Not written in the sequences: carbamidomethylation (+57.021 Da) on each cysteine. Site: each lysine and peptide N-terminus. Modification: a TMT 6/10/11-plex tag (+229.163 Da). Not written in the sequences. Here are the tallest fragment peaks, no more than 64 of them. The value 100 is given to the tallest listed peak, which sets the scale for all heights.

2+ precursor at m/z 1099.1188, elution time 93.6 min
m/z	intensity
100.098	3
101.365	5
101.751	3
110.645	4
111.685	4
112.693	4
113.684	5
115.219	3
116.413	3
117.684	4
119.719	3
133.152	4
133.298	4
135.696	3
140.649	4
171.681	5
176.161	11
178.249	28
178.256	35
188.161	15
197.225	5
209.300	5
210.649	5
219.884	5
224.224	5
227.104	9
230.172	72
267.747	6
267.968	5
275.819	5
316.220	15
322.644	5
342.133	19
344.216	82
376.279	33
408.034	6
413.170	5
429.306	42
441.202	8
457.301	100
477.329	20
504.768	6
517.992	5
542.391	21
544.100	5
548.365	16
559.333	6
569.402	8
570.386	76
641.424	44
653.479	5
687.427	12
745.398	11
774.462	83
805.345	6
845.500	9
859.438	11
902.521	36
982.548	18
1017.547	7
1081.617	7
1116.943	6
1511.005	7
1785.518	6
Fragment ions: 376.279 is y1 +K | 477.329 is y2 +T | 548.365 is y3 +A | 774.462 is y5 +PE | 845.500 is y6 +A | 902.521 is y7 +G | 1017.547 is y8 +D | 344.216 is b1 +N | 457.301 is b2 +L | 570.386 is b3 +I | 641.424 is b4 +A | 982.548 is b7 +PED | 1081.617 is b8 +V | 316.220 is a1 | 429.306 is a2 | 542.391 is a3 | 227.104 is int(PE) | 342.133 is int(PED) | 413.170 is int(APED) | 441.202 is int(PEDV) | 230.172 is tag ion
Matches:
* NLIAPEDVVDGAPEATK, probability 0.99
PTMs: only the fixed ones
Precursor error: +8.5 ppm
Stretches of unproven order: P5-D7, P13-E14

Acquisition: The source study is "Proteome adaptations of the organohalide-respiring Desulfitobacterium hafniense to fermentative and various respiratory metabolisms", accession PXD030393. Sample organism: Desulfitobacterium hafniense DCB-2. Enzyme: trypsin. Acquired on Orbitrap Fusion Lumos with HCD.